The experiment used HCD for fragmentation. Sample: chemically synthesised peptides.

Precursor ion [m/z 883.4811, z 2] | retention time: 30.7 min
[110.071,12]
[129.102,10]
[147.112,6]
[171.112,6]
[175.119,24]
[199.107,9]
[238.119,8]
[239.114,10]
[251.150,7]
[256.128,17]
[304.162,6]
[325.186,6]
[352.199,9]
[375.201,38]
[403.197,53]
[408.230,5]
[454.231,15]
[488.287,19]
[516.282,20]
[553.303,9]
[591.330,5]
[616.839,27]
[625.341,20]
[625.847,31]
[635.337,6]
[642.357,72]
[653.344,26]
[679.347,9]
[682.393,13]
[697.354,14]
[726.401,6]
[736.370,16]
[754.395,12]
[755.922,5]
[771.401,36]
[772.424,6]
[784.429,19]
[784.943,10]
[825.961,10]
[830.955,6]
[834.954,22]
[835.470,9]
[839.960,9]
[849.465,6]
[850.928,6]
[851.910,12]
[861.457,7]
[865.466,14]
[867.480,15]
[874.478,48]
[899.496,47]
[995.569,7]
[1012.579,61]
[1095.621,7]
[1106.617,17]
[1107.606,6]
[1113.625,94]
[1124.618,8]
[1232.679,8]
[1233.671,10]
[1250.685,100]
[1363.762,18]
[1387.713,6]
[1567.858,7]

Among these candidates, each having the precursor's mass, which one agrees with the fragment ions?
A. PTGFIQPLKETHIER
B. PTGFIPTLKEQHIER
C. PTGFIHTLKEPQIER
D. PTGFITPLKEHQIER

PTGFIHTLKEPQIER, choice C. Ion types: b and y; matched: 14 for A, 14 for B, 24 for C and 14 for D.

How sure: 99%
Matched peaks: 175.119 = y1, 304.162 = y2, 642.357 = y5, 771.401 = y6, 899.496 = y7, 1012.579 = y8, 1113.625 = y9, 1250.685 = y10, 625.847 = y10++, 1363.762 = y11, 682.393 = y11++, 755.922 = y12++, 1567.858 = y13, 784.429 = y13++, 834.954 = y14++, 199.107 = b2, 256.128 = b3, 403.197 = b4, 516.282 = b5, 653.344 = b6, 754.395 = b7, 867.480 = b8, 995.569 = b9, 1124.618 = b10, 1095.621 = y9-H2O, 1232.679 = y10-H2O, 1233.671 = y10-NH3, 616.839 = y10-H2O++, 825.961 = y14-H2O++, 238.119 = b3-H2O, 635.337 = b6-H2O, 736.370 = b7-H2O, 849.465 = b8-H2O, 171.112 = a2, 375.201 = a4, 488.287 = a5, 874.478 = prec-H2O++, 239.114 = int HT, 251.150 = int IH, 352.199 = int IHT, 110.071 = Imm-H